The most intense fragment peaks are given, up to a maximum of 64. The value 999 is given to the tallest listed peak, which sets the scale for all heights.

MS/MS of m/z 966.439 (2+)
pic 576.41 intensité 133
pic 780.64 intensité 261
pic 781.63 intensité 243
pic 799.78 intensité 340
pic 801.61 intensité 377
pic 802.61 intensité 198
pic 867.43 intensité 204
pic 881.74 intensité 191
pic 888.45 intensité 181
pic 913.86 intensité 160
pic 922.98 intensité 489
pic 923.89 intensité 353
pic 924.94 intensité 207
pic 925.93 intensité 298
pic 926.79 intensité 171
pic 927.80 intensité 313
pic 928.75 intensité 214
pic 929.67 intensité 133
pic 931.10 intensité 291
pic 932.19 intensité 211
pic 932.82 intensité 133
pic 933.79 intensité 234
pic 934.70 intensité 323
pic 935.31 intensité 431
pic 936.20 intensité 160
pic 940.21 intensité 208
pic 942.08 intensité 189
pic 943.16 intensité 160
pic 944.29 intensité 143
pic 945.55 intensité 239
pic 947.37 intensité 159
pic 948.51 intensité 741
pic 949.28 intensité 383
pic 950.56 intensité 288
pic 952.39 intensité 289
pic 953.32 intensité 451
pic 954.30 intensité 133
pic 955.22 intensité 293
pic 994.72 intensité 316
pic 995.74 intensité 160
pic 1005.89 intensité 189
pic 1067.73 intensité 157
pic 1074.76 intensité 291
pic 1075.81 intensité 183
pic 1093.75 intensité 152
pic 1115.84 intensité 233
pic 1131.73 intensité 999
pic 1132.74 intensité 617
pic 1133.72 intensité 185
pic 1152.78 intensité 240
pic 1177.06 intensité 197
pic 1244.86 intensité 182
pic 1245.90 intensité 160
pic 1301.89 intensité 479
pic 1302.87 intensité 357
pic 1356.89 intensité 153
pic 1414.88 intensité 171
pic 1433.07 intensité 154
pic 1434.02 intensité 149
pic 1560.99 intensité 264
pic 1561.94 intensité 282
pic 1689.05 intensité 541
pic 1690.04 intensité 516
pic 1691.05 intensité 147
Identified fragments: 780.64 [y(7)]; 801.61 [b(8)]; 802.61 [b(8) isotope]; 881.74 [y(16)++]; 927.80 [y(8)]; 928.75 [y(8) isotope]; 931.10 [y(17)++]; 1074.76 [y(9)]; 1075.81 [y(9) isotope]; 1131.73 [y(10)]; 1132.74 [y(10) isotope]; 1152.78 [b(11)]; 1244.86 [y(11)]; 1245.90 [y(11) isotope]; 1301.89 [y(12)]; 1302.87 [y(12) isotope]; 1356.89 [b(13)]; 1414.88 [y(13)-H2O]; 1560.99 [b(15)]; 1561.94 [y(14)]; 1689.05 [b(16)]; 1690.04 [b(16) isotope]
Possible peptides: {"AVAEEMGLGFM(+15.99)GM(+15.99)GFQPK": 0.99}
Bond coverage: 12 of 17

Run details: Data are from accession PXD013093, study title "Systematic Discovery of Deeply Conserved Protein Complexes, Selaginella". Sample from Selaginella moellendorffii. Experimental condition: run type: fraction series; material: green tissue; extract: native protein extract, size exclusion chromatography; fraction: SEC fraction 26. Proteolysis: trypsin. Mass spectrometer used: Orbitrap Fusion Lumos. MS2 resolution: low (0.5 m/z tolerance).